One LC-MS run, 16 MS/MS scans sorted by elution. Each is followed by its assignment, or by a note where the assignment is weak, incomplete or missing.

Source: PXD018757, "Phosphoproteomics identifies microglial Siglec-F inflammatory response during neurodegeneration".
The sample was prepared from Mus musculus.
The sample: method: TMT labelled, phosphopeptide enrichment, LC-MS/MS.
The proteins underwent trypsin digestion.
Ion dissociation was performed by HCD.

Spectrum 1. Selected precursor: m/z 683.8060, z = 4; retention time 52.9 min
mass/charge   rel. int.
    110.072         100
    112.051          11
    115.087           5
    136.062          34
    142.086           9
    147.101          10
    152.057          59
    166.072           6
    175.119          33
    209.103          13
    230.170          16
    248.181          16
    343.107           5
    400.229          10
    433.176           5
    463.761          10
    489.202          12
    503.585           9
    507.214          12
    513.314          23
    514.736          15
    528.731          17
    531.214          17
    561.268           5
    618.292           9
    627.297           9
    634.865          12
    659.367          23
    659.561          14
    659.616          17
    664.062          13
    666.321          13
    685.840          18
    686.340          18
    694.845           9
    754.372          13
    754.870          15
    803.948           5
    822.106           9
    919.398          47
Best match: (+229.16)-DSEGWDHAHGGGTGDTSRS(+79.97)PAGLR
Match confidence: 65%
Could also be: (+229.16)-DSEGWDHAHGGGTGDTS(+79.97)RSPAGLR (prob. 15%); (+229.16)-DSEGWDHAHGGGTGDT(+79.97)SRSPAGLR (prob. 10%)
The doubt is over which residue is modified.
Annotated peaks (first sequence):
110.07: imm(H)
175.12: y1
230.17: whole tag
463.76: y9-H3PO4++
513.31: y5
528.73: b7++
561.27: b3
618.29: b4
685.84: y15-H3PO4++
686.34: y15-H3PO4++ isotope
754.37: y16-H3PO4++
754.87: y16-H3PO4++ isotope
919.40: b6

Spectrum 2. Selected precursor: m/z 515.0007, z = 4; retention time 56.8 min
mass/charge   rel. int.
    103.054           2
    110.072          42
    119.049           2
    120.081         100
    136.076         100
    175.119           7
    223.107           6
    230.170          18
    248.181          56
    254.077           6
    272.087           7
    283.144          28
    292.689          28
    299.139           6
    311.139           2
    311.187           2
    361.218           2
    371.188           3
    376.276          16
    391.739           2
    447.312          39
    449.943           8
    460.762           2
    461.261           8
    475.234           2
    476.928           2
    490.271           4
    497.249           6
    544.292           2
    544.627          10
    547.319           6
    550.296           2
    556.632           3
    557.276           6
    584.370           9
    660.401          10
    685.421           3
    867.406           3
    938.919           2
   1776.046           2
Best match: (+229.16)-FYYSSGSSS(+79.97)PTHAK(+229.16)
Match confidence: 35%
Could also be: (+229.16)-FY(+79.97)YSSGSSSPTHAK(+229.16) (prob. 25%); (+229.16)-FYY(+79.97)SSGSSSPTHAK(+229.16) (prob. 10%)
The doubt is over which residue is modified.
Annotated peaks (first sequence):
110.07: imm(H)
120.08: imm(F)
136.08: imm(Y)
230.17: whole tag
292.69: y3++
376.28: y1
391.74: y5++
447.31: y2
475.23: y6++
584.37: y3
685.42: y4

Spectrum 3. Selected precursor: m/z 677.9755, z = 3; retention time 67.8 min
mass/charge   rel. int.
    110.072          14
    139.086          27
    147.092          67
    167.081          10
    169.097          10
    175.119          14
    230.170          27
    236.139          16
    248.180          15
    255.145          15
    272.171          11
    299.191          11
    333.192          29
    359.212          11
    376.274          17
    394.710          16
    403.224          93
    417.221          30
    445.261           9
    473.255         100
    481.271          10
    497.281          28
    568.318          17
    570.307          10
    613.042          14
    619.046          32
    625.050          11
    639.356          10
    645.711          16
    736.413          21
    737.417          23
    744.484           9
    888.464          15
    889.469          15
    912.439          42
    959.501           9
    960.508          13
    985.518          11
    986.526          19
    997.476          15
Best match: (+229.16)-ENPPS(+79.97)PPTS(+79.97)PAAPQPR
Match confidence: 90%
Could also be: (+229.16)-ENPPS(+79.97)PPT(+79.97)SPAAPQPR (prob. 5%)
The doubt is over which residue is modified.
Annotated peaks (first sequence):
175.12: y1
230.17: whole tag
255.15: y2-NH3
272.17: y2
359.21: b1
445.26: a2
473.26: b2
497.28: y4
568.32: y5
570.31: b3
639.36: y6
736.41: y7

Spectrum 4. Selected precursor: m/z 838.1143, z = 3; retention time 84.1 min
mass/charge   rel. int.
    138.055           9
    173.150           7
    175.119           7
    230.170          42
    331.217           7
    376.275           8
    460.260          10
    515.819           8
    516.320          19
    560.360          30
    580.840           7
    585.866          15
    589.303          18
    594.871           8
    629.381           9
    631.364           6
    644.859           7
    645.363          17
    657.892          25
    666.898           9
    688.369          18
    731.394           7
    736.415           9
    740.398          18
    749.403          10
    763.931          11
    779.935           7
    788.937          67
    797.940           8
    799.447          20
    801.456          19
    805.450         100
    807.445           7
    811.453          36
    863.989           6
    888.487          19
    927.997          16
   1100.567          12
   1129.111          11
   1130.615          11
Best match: (+229.16)-TEEVLSPDGSPSK(+229.16)S(+79.97)PSK(+229.16)
Match confidence: 75%
Could also be: (+229.16)-TEEVLSPDGS(+79.97)PSK(+229.16)SPSK(+229.16) (prob. 15%); (+229.16)-TEEVLSPDGSPS(+79.97)K(+229.16)SPSK(+229.16) (prob. 5%)
The doubt is over which residue is modified.
Annotated peaks (first sequence):
230.17: whole tag
331.22: b1
376.28: y1
460.26: b2
560.36: y3
585.87: y7-H3PO4++
589.30: b3
629.38: y4-H3PO4
657.89: y9-H3PO4++
688.37: b4
763.93: y11-H3PO4++
801.46: b5
805.45: precursor-H3PO4+++
807.45: y12-H3PO4++
863.99: y13-H3PO4++
888.49: b6
928.00: b14-H3PO4++
1100.57: b8

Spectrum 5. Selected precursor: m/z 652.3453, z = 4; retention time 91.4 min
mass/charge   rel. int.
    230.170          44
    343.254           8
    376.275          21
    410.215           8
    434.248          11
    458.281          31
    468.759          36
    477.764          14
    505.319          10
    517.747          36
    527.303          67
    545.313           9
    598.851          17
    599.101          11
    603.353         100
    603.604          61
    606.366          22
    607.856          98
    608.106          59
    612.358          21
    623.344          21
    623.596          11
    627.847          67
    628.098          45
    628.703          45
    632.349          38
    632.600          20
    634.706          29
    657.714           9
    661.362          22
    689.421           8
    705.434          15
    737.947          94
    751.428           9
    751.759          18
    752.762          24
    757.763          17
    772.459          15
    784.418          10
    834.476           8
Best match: (+229.16)-LDS(+79.97)PSRS(+79.97)PSK(+229.16)VEVTEK(+229.16)
Match confidence: 75%
Could also be: (+229.16)-LDSPS(+79.97)RS(+79.97)PSK(+229.16)VEVTEK(+229.16) (prob. 20%)
The doubt is over which residue is modified.
Annotated peaks (first sequence):
230.17: whole tag
343.25: b1
376.28: y1
434.25: b6-H3PO4++
458.28: b2
505.32: y2
517.75: b7-H3PO4++
527.30: b3-H3PO4
606.37: y3
627.85: precursor-H3PO4++++
628.10: precursor-H3PO4++++ isotope
661.36: y13+++
689.42: y8++
705.43: y4
737.95: y9++
772.46: y10-H3PO4++
834.48: y5

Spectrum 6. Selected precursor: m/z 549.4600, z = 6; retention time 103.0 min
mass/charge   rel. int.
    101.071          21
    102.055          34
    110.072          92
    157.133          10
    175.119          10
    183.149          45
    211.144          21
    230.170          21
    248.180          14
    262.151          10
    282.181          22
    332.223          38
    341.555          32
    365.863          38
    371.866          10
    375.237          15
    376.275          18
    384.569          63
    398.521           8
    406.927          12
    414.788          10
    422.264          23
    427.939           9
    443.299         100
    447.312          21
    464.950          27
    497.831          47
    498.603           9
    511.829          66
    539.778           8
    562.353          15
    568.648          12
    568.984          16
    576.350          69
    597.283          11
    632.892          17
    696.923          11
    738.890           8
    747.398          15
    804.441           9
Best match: (+229.16)-K(+229.16)VAAGHELQPLAIVDQRPSS(+79.97)RAS(+79.97)SR
Match confidence: 30%
Could also be: (+229.16)-K(+229.16)VAAGHELQPLAIVDQRPS(+79.97)S(+79.97)RASSR (prob. 20%); (+229.16)-K(+229.16)VAAGHELQPLAIVDQRPS(+79.97)SRAS(+79.97)SR (prob. 20%); (+229.16)-K(+229.16)VAAGHELQPLAIVDQRPSS(+79.97)RASS(+79.97)R (prob. 10%)
The doubt is over which residue is modified.
Annotated peaks (first sequence):
101.07: imm(Q)
102.06: imm(E)
110.07: imm(H)
175.12: y1
183.15: internal-PL-CO
211.14: internal-PL
230.17: whole tag
262.15: y2
282.18: internal-PLA
341.56: b6+++
384.57: b7+++
414.79: b4++
422.26: b8+++
443.30: b5++
464.95: b9+++
511.83: b6++
576.35: b7++
597.28: y10-H3PO4++
632.89: b8++
696.92: b9++

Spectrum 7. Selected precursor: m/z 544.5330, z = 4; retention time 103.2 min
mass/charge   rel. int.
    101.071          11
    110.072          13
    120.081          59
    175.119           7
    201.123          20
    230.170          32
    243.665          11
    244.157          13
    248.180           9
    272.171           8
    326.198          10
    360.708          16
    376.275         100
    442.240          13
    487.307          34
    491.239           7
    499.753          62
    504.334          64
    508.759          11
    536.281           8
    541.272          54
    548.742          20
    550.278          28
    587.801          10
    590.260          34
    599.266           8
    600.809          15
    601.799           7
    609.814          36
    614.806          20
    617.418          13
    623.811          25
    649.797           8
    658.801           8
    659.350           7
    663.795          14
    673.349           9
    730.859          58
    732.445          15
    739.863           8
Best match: (+229.16)-RQHS(+79.97)YDTFVDLQK(+229.16)
Match confidence: 99%
Could also be: none
Annotated peaks:
101.07: imm(Q)
110.07: imm(H)
120.08: imm(F)
230.17: whole tag
244.16: y2-NH3++
326.20: b3++
360.71: b4-H3PO4++
376.28: y1
442.24: b5-H3PO4++
487.31: y2-NH3
499.75: b6-H3PO4++
504.33: y2
548.74: b6++
550.28: b7-H3PO4++
590.26: b7-H2O++
599.27: b7++
617.42: y3
623.81: b8-H3PO4++
663.80: b8-H2O++
673.35: b9-H3PO4++
730.86: b10-H3PO4++
732.45: y4

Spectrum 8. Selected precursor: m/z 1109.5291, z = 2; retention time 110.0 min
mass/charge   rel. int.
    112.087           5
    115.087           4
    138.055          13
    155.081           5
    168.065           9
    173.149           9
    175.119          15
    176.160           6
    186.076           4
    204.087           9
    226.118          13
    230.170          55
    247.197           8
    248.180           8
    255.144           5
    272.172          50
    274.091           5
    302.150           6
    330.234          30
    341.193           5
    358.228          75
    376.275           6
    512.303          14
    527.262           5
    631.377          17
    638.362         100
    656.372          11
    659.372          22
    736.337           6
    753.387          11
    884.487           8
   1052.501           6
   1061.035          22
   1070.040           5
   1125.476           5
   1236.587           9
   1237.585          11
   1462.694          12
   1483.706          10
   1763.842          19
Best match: (+229.16)-QPGFPQPSPSDDPSLS(+79.97)PR
Match confidence: 98%
Could also be: none
Annotated peaks:
112.09: imm(R-NH3)
155.08: internal-PG
175.12: y1
226.12: internal-PQ
230.17: whole tag
255.14: y2-NH3
272.17: y2
302.15: internal-PGF
330.23: a1
341.19: y3-H3PO4
358.23: b1
512.30: b3
527.26: internal-PGFPQ
631.38: a4
638.36: y6-H3PO4
659.37: b4
736.34: y6
753.39: y7-H3PO4
884.49: b6
1052.50: y10-H3PO4
1236.59: y12-H3PO4
1237.59: y12-H3PO4 isotope

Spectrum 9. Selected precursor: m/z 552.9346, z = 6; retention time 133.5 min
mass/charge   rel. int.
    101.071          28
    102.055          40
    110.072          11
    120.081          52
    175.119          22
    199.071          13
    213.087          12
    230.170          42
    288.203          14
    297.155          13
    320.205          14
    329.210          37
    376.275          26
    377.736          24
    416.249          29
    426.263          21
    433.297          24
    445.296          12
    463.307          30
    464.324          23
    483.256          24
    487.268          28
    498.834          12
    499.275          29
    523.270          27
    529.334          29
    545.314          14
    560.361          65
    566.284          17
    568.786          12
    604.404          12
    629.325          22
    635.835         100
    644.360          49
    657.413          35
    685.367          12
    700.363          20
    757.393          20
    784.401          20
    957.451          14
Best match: (+229.16)-FPVREDLS(+79.97)DVTDEDT(+79.97)GPAQPPPPSK(+229.16)
Match confidence: 55%
Could also be: (+229.16)-FPVREDLS(+79.97)DVT(+79.97)DEDTGPAQPPPPSK(+229.16) (prob. 35%)
The doubt is over which residue is modified.
Annotated peaks (first sequence):
101.07: imm(Q)
102.06: imm(E)
120.08: imm(F)
230.17: whole tag
297.16: internal-PAQ
320.21: y4-H2O++
329.21: y4++
376.28: y1
377.74: y5++
426.26: y6++
445.30: y2-H2O
463.31: y2
487.27: b6++
560.36: y3
635.84: b9-H3PO4++
644.36: y11-H3PO4++
657.41: y4
685.37: b10-H3PO4++

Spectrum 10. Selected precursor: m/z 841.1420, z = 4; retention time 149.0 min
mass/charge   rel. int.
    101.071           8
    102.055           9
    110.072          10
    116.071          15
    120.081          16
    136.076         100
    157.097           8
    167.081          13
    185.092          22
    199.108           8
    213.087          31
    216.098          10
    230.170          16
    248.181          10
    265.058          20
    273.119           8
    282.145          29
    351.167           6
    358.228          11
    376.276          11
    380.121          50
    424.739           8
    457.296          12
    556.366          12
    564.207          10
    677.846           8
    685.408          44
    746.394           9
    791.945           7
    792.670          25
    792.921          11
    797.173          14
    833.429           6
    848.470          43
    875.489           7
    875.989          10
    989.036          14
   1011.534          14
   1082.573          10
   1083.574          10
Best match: (+229.16)-QVVEYYASQGIS(+79.97)PGAPRPSTPAMTPSPS(+79.97)P
Match confidence: 35%
Could also be: (+229.16)-QVVEYYASQGISPGAPRPST(+79.97)PAMTPSPS(+79.97)P (prob. 20%); (+229.16)-QVVEYYASQGISPGAPRPSTPAMT(+79.97)PSPS(+79.97)P (prob. 15%); (+229.16)-QVVEYYASQGISPGAPRPS(+79.97)TPAMTPSPS(+79.97)P (prob. 5%)
The doubt is over which residue is modified.
Annotated peaks (first sequence):
101.07: imm(Q)
102.06: imm(E)
116.07: y1
136.08: imm(Y)
185.09: y2-H3PO4
199.11: internal-TP
216.10: internal-SQ
230.17: whole tag
265.06: y2-H2O
273.12: internal-SQG
282.15: y3-H3PO4
358.23: b1
380.12: y3
457.30: b2
556.37: b3
564.21: y5
685.41: b4
848.47: b5
1011.53: b6
1082.57: b7
1083.57: b7 isotope

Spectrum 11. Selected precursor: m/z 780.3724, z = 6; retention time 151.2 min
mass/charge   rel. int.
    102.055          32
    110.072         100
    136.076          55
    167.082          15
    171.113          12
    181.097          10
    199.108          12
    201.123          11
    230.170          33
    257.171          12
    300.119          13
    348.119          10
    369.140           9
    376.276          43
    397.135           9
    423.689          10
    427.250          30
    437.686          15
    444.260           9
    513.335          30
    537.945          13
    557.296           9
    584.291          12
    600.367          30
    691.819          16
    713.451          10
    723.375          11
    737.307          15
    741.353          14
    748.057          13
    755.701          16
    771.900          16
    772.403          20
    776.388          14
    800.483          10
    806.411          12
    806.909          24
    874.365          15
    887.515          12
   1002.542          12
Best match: (+229.16)-QS(+79.97)PDHPTLGAS(+79.97)VLHITENGPTEVDYSPSDIQDSSLSHK(+229.16)
Match confidence: 45%
Could also be: (+229.16)-QS(+79.97)PDHPT(+79.97)LGASVLHITENGPTEVDYSPSDIQDSSLSHK(+229.16) (prob. 30%); (+229.16)-QS(+79.97)PDHPTLGASVLHITENGPTEVDYS(+79.97)PSDIQDSSLSHK(+229.16) (prob. 10%)
The doubt is over which residue is modified.
Annotated peaks (first sequence):
102.06: imm(E)
110.07: imm(H)
136.08: imm(Y)
171.11: internal-LG
181.10: internal-PT-H2O
199.11: internal-PT
201.12: internal-SL
230.17: whole tag
257.17: y2++
300.12: internal-PSD
376.28: y1
427.25: b2-H3PO4
437.69: b5++
444.26: y6++
513.34: y2
557.30: y8-NH3++
600.37: y3
691.82: b11-H3PO4++
713.45: y4
723.38: y11++
737.31: b4
741.35: b12-H3PO4++
771.90: y12++
772.40: y12++ isotope
776.39: b5-H3PO4
800.48: y5
806.41: y13-H2O++
806.91: y13-NH3++
874.37: b5
887.52: y6
1002.54: y7

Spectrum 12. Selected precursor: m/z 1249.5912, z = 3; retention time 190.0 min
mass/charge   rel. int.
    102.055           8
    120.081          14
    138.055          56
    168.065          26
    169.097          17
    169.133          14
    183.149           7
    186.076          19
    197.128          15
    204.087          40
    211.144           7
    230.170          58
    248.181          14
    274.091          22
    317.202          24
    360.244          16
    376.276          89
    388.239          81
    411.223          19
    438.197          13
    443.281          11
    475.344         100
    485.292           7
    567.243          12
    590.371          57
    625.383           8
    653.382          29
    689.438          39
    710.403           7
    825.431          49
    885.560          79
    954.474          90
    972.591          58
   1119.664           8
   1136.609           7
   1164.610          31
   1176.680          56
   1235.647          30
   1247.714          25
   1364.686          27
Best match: (+229.16)-SAPPAGDEPLAETES(+79.97)ES(+79.97)EAELAGFSPVVDVK(+229.16)
Match confidence: 60%
Could also be: (+229.16)-SAPPAGDEPLAET(+79.97)ES(+79.97)ESEAELAGFSPVVDVK(+229.16) (prob. 20%); (+229.16)-SAPPAGDEPLAET(+79.97)ESES(+79.97)EAELAGFSPVVDVK(+229.16) (prob. 20%)
The doubt is over which residue is modified.
Annotated peaks (first sequence):
102.06: imm(E)
120.08: imm(F)
169.10: internal-AP
169.13: internal-PV-CO
183.15: internal-PL-CO
197.13: internal-PV
211.14: internal-PL
230.17: whole tag
317.20: b1
360.24: a2
376.28: y1
388.24: b2
411.22: internal-EPLA
438.20: internal-PPAGD
443.28: y6++
475.34: y2
485.29: b3
567.24: internal-PPAGDE
590.37: y3
625.38: a5
653.38: b5
689.44: y4
710.40: b6
825.43: b7
885.56: y6
954.47: b8
972.59: y7
1119.66: y8
1136.61: a10
1164.61: b10
1176.68: y9
1235.65: b11
1247.71: y10
1364.69: b12

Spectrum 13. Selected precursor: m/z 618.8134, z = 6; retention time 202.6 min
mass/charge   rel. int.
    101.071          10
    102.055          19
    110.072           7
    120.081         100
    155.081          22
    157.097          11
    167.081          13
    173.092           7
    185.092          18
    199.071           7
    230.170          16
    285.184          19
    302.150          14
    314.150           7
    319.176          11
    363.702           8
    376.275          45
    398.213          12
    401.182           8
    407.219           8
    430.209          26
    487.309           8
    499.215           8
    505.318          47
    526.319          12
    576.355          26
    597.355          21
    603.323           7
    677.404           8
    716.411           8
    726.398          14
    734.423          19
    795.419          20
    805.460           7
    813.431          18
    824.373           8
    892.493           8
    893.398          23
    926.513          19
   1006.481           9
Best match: (+229.16)-LGGS(+79.97)AESLIPGFQPTQGDAFTTPSFSAGTAEK(+229.16)
Match confidence: 90%
Could also be: none
Annotated peaks:
101.07: imm(Q)
102.06: imm(E)
120.08: imm(F)
155.08: internal-PG
157.10: internal-PS-CO
167.08: internal-PS-H2O
173.09: internal-TA
185.09: internal-PS
230.17: whole tag
302.15: internal-PGF
376.28: y1
430.21: internal-PGFQ
487.31: y2-H2O
499.22: internal-PTQGD
505.32: y2
526.32: b4-H3PO4
576.36: y3
597.36: b5-H3PO4
603.32: y10-H2O++
677.40: y4
716.41: y5-H2O
726.40: b6-H3PO4
734.42: y5
805.46: y6
813.43: b7-H3PO4
824.37: b6
892.49: y7
893.40: b7-H2O
926.51: b8-H3PO4
1006.48: b8-H2O

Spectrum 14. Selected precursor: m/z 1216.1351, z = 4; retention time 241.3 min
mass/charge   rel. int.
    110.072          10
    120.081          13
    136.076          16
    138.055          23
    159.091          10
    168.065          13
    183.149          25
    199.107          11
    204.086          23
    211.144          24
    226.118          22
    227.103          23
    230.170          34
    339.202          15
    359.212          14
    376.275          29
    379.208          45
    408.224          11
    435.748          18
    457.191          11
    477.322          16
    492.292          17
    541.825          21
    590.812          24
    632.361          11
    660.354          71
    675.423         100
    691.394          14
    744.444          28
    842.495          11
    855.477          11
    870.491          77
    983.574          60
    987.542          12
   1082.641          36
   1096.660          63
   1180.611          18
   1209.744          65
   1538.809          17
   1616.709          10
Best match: (+229.16)-EGPFPLILLPQFGGYWIEGTNHEISSLPETEPLQS(+79.97)PTTK(+229.16)
Match confidence: 90%
Could also be: none
Annotated peaks:
110.07: imm(H)
120.08: imm(F)
136.08: imm(Y)
159.09: imm(W)
183.15: internal-PL-CO
199.11: internal-PT
211.14: internal-PL
226.12: internal-PQ
227.10: internal-PE
230.17: whole tag
339.20: internal-LPQ
359.21: b1
376.28: y1
457.19: internal-PETE
477.32: y2
541.83: y8-H3PO4++
590.81: y8++
632.36: a4
660.35: b4
675.42: y4
744.44: y5-H3PO4
842.50: a6
870.49: b6
983.57: b7
1082.64: y8-H3PO4
1096.66: b8
1180.61: y8
1209.74: b9

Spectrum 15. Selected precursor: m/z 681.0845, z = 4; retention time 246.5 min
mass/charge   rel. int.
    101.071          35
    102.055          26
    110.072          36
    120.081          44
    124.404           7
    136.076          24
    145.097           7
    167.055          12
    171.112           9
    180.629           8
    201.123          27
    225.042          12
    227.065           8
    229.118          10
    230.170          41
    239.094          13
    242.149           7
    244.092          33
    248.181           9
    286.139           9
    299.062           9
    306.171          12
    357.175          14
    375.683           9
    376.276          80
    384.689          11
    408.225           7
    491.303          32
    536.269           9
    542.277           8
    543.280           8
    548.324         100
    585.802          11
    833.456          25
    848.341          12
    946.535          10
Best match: (+229.16)-SSS(+79.97)S(+79.97)PELQTLQDILGDLGDK(+229.16)
Match confidence: 30%
Could also be: (+229.16)-SS(+79.97)SS(+79.97)PELQTLQDILGDLGDK(+229.16) (prob. 25%); (+229.16)-S(+79.97)SSS(+79.97)PELQTLQDILGDLGDK(+229.16) (prob. 10%); (+229.16)-SSSS(+79.97)PELQT(+79.97)LQDILGDLGDK(+229.16) (prob. 5%)
The doubt is over which residue is modified.
Annotated peaks (first sequence):
101.07: imm(Q)
102.06: imm(E)
230.17: whole tag
286.14: internal-LGD
357.18: internal-LQD
376.28: y1
408.23: y6-H2O++
491.30: y2
548.32: y3
833.46: y6
946.54: y7

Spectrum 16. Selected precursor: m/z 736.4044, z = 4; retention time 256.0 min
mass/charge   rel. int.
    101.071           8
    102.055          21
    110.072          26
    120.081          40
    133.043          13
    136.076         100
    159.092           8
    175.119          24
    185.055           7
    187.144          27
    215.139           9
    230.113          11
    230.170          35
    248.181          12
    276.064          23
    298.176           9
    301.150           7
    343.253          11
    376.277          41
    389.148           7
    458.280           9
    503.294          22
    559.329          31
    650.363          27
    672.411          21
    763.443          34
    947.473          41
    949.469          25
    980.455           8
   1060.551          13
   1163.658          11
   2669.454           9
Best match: (+229.16)-LDTLC(+57.02)DLYETLTITQAVIFLNTR
Match confidence: 60%
Could also be: (+229.16)-LDTLC(+57.02)DLYETLTITQAVIFINTR (prob. 30%)
These differ only by I and L, which have the same mass.
Annotated peaks (first sequence):
101.07: imm(Q)
102.06: imm(E)
120.08: imm(F)
133.04: imm(C(cam))
136.08: imm(Y)
175.12: y1
187.14: internal-TL-CO
215.14: internal-TL
230.11: internal-TQ
230.17: whole tag
276.06: internal-C(+57.02)D
301.15: internal-TQA
343.25: b1
389.15: internal-LC(+57.02)D
458.28: b2
503.29: y4
559.33: b3
650.36: y5
672.41: b4
763.44: y6
947.47: b6
1060.55: b7